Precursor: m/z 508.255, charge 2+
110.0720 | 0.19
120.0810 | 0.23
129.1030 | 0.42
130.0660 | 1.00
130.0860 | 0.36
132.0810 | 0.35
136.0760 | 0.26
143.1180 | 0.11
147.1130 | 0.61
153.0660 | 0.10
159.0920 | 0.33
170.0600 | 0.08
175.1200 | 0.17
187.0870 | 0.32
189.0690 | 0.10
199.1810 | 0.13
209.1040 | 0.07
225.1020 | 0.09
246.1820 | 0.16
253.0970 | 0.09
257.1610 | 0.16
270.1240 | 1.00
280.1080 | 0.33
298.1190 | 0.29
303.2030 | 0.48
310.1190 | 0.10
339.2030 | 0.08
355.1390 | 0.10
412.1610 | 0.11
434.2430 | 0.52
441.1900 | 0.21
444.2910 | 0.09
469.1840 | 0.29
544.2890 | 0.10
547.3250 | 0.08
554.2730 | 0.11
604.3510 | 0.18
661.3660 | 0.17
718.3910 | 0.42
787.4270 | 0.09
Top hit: (pyro)-QWGGGIMGVK
Reliability: near certain, 99%
Modified residues: cyclisation to pyroglutamate on the N-terminus; Elemental formula: C46H70N12O12S; Calculated monoisotopic mass: 1014.4957 Da; Matched intensity: 61%; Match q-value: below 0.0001; Protein: 60S ribosomal protein L8 (NCU04779, Q7S630); Location: 184-193; Protein's organism: Neurospora crassa; Precursor neutral mass: 1014.495 Da
Identified fragments: 147.1130 y1, 246.1820 y2, 303.2030 y3, 434.2430 y4, 547.3250 y5, 604.3510 y6, 661.3660 y7, 718.3910 y8, 298.1190 b2, 355.1390 b3, 412.1610 b4, 469.1840 b5, 129.1030 y1-H2O, 130.0860 y1-NH3, 280.1080 b2-H2O, 270.1240 a2, 441.1900 a5, 189.0690 int MG, 159.0920 Imm-W

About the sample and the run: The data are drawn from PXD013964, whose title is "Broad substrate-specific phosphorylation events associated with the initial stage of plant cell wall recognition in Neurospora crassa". Species of origin: Neurospora crassa. Experimental condition: strain: FGSC 2489; genotype: wild type; medium: Vogel's salts, pre-grown on 2% sucrose; treatment: D-galacturonic acid + L-rhamnose; dose: 1 mM each; time: 2 minute. The proteins had been digested by trypsin. Recorded on Q Exactive.